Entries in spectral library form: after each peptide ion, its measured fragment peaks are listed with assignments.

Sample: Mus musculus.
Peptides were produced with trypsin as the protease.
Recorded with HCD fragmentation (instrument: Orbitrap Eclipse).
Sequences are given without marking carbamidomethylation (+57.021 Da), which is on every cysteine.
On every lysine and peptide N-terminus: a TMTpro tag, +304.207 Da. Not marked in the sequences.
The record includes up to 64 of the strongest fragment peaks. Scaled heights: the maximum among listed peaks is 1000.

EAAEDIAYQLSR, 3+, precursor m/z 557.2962
136.076: 120 (imm(Y))
148.759: 19
148.764: 27
148.770: 16
158.093: 18 (y1-NH3)
175.119: 72 (y1)
181.097: 21
181.604: 13
201.087: 23 (internal AE)
201.123: 59 (internal LS)
207.113: 36 (internal AY-CO)
227.066: 43 (internal ED-H2O)
229.119: 17 (internal DI)
230.170: 14
235.108: 14 (internal AY)
243.145: 13 (y4-H2O(2+))
245.077: 53 (internal ED)
245.125: 26 (y2-NH3)
262.151: 62 (y2)
288.670: 21
292.130: 59 (internal YQ)
305.215: 19 (whole tag)
316.114: 27 (internal AED)
333.683: 12 (y5(2+))
353.191: 15
358.209: 32 (y3-NH3)
363.167: 43 (internal AYQ)
375.235: 106 (y3)
405.214: 12 (internal YQL)
410.704: 13
434.257: 139 (b1)
451.320: 21
468.257: 13
477.300: 24 (a2)
485.284: 24 (y4-H2O)
486.268: 54 (y4-NH3)
503.294: 200 (y4)
505.295: 291 (b2)
508.342: 25
522.358: 19
548.337: 39 (a3)
564.314: 12
575.329: 14
576.332: 351 (b3)
631.321: 12
649.331: 16 (y5-NH3)
659.370: 13
663.383: 19
666.358: 521 (y5)
677.379: 29 (a4)
705.375: 141 (b4)
719.384: 15 (y6-H2O)
720.369: 16 (y6-NH3)
737.395: 649 (y6)
748.416: 16
802.391: 29 (b5-H2O)
819.399: 33
820.402: 1000 (b5)
833.411: 13
850.478: 99 (y7)
933.486: 63 (b6)
965.505: 109 (y8)
1004.522: 65 (b7)
1094.549: 19 (y9)
Probability: 99%

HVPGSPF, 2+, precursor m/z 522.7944
120.081: 15 (imm(F))
155.082: 55 (internal PG)
157.097: 39 (internal SP-CO)
166.087: 22 (y1)
167.082: 14 (internal SP-H2O)
175.119: 19
181.601: 27
185.092: 59 (internal SP)
207.643: 27
214.119: 51
217.134: 15
221.640: 28
224.103: 94 (internal PGS-H2O)
230.170: 23
233.180: 14
242.114: 124 (internal PGS)
248.194: 30
263.139: 937 (y2)
271.175: 35
305.215: 174 (whole tag)
332.161: 43 (y3-H2O)
339.167: 21 (internal PGSP)
348.212: 64 (b4(2+))
350.171: 69 (y3)
357.166: 37
375.121: 33
377.145: 17
377.730: 23
382.723: 89 (b5-H2O(2+))
384.126: 47
388.288: 58
391.728: 32 (b5(2+))
406.121: 55
406.262: 32
414.279: 188 (a1)
420.118: 20
434.257: 101
441.639: 28
442.274: 1000 (b1)
451.320: 129
468.626: 15
477.632: 81
486.235: 26 (y5-H2O)
497.352: 20
504.246: 111 (y5)
513.347: 208 (a2)
519.150: 20
528.155: 14
533.147: 19
541.342: 908 (b2)
542.153: 34
547.342: 16
562.353: 28
577.672: 18
580.363: 26
695.416: 63 (b4)
703.330: 16
703.830: 29
705.336: 15
705.838: 16
706.339: 24
754.453: 80 (a5)
764.438: 118 (b5-H2O)
782.448: 102 (b5)
Probability: 90%

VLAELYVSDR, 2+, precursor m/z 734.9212
110.071: 64
120.081: 68
136.076: 174 (imm(Y))
148.744: 65
148.749: 107
148.754: 82
148.759: 200
148.764: 310
148.769: 192
148.774: 90
148.779: 113
148.784: 61
148.788: 63
175.119: 624 (y1)
181.604: 161
216.098: 71
230.170: 133
305.215: 151 (whole tag)
314.171: 79 (internal LAE)
316.209: 148
360.152: 76 (y3-NH3)
365.743: 183
376.288: 129 (a1)
377.178: 80 (y3)
401.262: 86
404.283: 314 (b1)
419.258: 141
451.320: 72
459.220: 56 (y4-NH3)
504.347: 77
517.367: 210 (b2)
532.342: 351
588.404: 108 (b3)
631.410: 709
639.311: 86 (y5)
689.388: 54
717.447: 404 (b4)
725.917: 54 (precursor-H2O(2+))
730.479: 541
752.394: 263 (y6)
801.516: 222
830.531: 314 (b5)
858.538: 176
881.437: 88 (y7)
952.473: 160 (y8)
959.585: 59
993.594: 184 (b6)
1065.558: 391 (y9)
1092.662: 80 (b7)
1164.621: 90
1236.664: 58
1237.662: 79
1239.671: 173
1290.674: 105
1293.684: 76
1294.704: 100
1295.689: 98
1296.690: 125
1307.697: 683
1308.696: 920
1311.706: 566
1312.710: 995
1313.714: 1000
1342.708: 78
Probability: 99%

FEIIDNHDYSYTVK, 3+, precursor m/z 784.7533
110.071: 488 (imm(H))
181.603: 871
181.608: 73
209.427: 60
229.118: 89 (internal ID)
230.170: 165
232.177: 56
242.977: 58
252.109: 63 (internal NH)
253.093: 178 (internal HD)
254.985: 62
280.416: 63
305.214: 138 (whole tag)
333.082: 83
367.136: 140 (internal DNH)
383.287: 57
424.289: 67 (a1)
434.812: 56
451.320: 1000 (y1)
452.283: 208 (b1)
473.256: 68
482.163: 141 (internal DNHD)
506.060: 60
523.533: 58
550.388: 365 (y2)
553.333: 84 (a2)
564.804: 113
573.317: 109
581.326: 457 (b2)
587.315: 192 (b7(2+))
595.828: 63
608.836: 120
636.315: 337 (b8-NH3(2+))
644.329: 63
644.828: 836 (b8(2+))
651.436: 462 (y3)
666.039: 64
666.414: 122 (a3)
679.304: 66
683.676: 61
694.410: 629 (b3)
712.360: 103
726.360: 147 (b9(2+))
752.356: 87
755.880: 96
760.871: 277 (b10-H2O(2+))
769.875: 109 (b10(2+))
807.495: 214 (b4)
814.499: 362 (y4)
884.413: 60
892.924: 124 (b12-H2O(2+))
901.532: 341 (y5)
921.523: 98
922.519: 673 (b5)
939.545: 94
1008.571: 105 (a6)
1036.562: 594 (b6)
1064.595: 345 (y6)
1136.453: 64
1179.620: 287 (y7)
1289.202: 71
1316.673: 74 (y8)
1537.646: 73
1589.068: 69
Probability: 99%